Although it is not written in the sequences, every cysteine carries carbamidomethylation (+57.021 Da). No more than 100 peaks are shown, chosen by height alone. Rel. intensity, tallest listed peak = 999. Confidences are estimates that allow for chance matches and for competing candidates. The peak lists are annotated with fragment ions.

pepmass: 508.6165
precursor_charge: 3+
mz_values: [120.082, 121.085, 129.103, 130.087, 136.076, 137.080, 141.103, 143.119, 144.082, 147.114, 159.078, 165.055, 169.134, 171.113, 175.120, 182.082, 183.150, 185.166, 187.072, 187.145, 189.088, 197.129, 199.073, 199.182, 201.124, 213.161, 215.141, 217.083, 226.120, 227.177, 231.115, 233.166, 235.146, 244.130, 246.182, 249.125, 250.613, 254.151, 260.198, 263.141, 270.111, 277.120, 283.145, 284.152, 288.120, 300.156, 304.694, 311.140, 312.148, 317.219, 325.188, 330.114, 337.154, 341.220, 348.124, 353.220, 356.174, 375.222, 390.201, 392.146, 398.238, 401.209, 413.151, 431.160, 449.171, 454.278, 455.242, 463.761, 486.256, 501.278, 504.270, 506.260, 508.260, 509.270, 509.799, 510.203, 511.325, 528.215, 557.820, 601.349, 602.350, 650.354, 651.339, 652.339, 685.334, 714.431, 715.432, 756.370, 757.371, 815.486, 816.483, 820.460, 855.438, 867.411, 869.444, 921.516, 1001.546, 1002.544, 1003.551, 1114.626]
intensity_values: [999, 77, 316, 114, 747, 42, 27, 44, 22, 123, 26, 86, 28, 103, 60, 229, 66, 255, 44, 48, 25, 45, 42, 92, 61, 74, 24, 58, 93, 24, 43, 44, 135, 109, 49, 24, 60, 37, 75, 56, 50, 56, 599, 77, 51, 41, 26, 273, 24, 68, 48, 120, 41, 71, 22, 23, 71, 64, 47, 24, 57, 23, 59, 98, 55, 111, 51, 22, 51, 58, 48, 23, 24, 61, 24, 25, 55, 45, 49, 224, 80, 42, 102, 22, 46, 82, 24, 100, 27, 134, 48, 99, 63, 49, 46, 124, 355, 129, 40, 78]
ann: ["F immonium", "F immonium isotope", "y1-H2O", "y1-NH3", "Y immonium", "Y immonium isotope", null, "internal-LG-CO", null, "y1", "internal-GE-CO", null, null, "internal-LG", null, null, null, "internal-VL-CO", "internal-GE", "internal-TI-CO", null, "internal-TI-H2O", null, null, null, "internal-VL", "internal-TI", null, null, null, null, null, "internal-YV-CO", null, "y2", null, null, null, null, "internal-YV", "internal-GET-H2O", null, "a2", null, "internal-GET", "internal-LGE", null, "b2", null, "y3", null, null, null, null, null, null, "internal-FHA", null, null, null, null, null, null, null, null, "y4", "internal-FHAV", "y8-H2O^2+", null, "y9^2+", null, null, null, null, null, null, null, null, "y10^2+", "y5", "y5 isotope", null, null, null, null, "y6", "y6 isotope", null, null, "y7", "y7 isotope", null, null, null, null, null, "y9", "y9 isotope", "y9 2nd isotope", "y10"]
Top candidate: FYVLGETIFHAVK
Confidence: 99%
Mods: none
Molecular formula: C75H110N16O18
Calculated monoisotopic mass: 1522.8184 Da
Error: +6.1 ppm
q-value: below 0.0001
Residues whose order the peaks leave open: F1-Y2, G5-E6

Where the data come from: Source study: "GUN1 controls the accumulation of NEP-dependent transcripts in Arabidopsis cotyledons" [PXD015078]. The sample was obtained from Arabidopsis thaliana. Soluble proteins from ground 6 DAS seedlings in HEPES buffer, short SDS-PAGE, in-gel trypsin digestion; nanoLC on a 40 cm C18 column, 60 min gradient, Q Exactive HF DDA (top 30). Recorded for this sample: strain: Col-0; genotype: wild type; material: seedlings (cotyledons); treatment: none (no lincomycin); time: 6 days after sowing; extract: soluble protein fraction. Digest: trypsin.